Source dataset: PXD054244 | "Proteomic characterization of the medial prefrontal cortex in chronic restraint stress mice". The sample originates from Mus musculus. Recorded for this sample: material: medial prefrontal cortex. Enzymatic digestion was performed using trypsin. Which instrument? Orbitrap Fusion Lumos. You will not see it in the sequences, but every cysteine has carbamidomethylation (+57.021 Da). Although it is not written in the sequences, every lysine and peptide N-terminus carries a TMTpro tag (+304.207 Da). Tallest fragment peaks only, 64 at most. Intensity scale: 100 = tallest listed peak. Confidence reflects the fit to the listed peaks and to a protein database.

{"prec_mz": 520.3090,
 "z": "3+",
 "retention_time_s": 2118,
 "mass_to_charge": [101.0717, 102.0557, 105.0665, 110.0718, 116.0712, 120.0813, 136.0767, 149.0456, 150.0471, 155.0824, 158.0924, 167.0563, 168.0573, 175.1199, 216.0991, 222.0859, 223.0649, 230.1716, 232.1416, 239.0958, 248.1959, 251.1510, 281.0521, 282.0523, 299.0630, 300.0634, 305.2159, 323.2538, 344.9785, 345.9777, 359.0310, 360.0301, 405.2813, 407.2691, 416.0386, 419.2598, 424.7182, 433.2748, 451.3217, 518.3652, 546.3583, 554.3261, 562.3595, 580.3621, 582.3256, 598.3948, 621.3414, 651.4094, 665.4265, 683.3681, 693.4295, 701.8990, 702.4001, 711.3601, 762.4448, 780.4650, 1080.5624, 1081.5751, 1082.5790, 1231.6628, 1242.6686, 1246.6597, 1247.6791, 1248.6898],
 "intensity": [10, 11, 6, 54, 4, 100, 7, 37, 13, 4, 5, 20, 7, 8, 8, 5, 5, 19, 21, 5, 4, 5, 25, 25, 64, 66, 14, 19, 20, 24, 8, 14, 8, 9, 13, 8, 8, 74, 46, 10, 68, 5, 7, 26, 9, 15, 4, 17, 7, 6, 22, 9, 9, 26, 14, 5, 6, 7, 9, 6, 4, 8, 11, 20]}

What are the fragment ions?
y1	451.3217
y2	580.3621
y3	651.4094
b1	433.2748
b2	546.3583
b3	693.4295
b4	780.4650
y2-H2O	562.3595
b4-H2O	762.4448
a1	405.2813
a2	518.3652
a3	665.4265
imm Q	101.0717
imm E	102.0557
imm F	120.0813
tag ion	305.2159

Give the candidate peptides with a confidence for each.
1) QLFSQAEK | confident

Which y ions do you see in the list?
y1, y2 and y3.

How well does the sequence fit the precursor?
From the calculated m/z, 520.3077, an error of +2.6 ppm follows.

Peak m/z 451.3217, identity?
That peak, m/z 451.3217, is y1: the last residue (K), charge 1+.